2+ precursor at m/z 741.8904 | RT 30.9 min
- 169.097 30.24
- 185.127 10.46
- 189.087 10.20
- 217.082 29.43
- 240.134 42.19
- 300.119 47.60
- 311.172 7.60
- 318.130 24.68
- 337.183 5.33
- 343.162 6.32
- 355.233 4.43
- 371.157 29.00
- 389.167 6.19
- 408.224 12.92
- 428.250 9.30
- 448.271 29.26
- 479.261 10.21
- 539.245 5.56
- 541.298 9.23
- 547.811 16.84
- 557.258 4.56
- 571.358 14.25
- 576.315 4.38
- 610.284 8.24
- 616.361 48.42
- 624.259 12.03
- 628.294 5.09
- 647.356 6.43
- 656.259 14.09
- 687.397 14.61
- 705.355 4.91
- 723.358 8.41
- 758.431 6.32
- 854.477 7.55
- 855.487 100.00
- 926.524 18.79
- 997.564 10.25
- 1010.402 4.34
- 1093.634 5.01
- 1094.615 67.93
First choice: SETAPAAPAAPAPAEK(+4.03)
Estimated confidence: almost certain
Elemental formula: C64H99[2H]4N17O23
Theoretical neutral mass: 1481.7664 Da
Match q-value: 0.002
Protein match: Histone H1.4 (H1-4, P10412)
Position in protein: 2-17
Explained peaks: 169.10 (internal AP), 189.09 (a2), 217.08 (b2), 240.13 (internal APA), 300.12 (b3-H2O), 311.17 (internal APAA), 318.13 (b3), 371.16 (b4-H2O), 389.17 (b4), 408.22 (internal PAAPA), 428.25 (y9²⁺), 448.27 (y4), 479.26 (internal PAAPAA), 539.25 (b6-H2O), 547.81 (y12²⁺), 557.26 (b6), 610.28 (b7-H2O), 616.36 (y6), 628.29 (b7), 687.40 (y7), 758.43 (y8), 855.49 (y9), 926.52 (y10), 997.56 (y11), 1094.62 (y12)

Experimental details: Sample source (organism): Homo sapiens. Sample conditions: strain: HAP1; material: cells; dose: 5 µM; time: 4 hours; extract: diGly (ubiquitin remnant) peptide enrichment. Protease used: trypsin. The fragmentation method was HCD, and the measurements were made on Q Exactive Plus.